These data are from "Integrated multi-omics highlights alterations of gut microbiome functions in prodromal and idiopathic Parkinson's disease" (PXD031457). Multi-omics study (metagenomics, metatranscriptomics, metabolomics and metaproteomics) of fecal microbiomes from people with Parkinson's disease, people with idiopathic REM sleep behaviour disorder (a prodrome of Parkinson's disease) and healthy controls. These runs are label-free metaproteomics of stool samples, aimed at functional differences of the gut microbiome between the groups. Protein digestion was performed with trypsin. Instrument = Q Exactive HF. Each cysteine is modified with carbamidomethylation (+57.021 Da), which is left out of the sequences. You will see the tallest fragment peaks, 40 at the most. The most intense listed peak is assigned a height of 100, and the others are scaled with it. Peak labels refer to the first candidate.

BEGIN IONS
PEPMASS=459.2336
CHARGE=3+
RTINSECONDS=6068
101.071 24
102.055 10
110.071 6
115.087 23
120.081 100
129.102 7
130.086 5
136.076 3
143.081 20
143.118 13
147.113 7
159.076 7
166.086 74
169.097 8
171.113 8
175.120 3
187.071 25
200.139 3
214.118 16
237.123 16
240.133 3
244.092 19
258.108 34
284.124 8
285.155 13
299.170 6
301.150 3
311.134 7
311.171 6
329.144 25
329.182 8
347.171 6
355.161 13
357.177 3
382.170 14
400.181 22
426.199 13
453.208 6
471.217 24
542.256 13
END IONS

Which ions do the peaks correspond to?
166.09: y1
237.12: y2
143.08: b2
258.11: b3
329.14: b4
400.18: b5
471.22: b6
542.26: b7
347.17: y3-H2O
311.13: b4-H2O
382.17: b5-H2O
453.21: b6-H2O
115.09: a2
301.15: a4
143.12: internal-IG-CO
159.08: internal-AD-CO
171.11: internal-IG
187.07: internal-AD
214.12: internal-AAA
244.09: internal-GEG
285.16: internal-AAAA
299.17: internal-GLQ
357.18: internal-IGEG
101.07: imm(Q)
102.06: imm(E)
120.08: imm(F)

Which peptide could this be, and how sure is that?
AADAAAAIGEGLQAF (99%)

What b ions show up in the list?
b2, b3, b4, b5, b6 and b7.

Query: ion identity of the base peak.
The ion imm(F) gives the peak at m/z 120.081; it corresponds to the immonium ion of phenylalanine.

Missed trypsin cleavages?
There are none.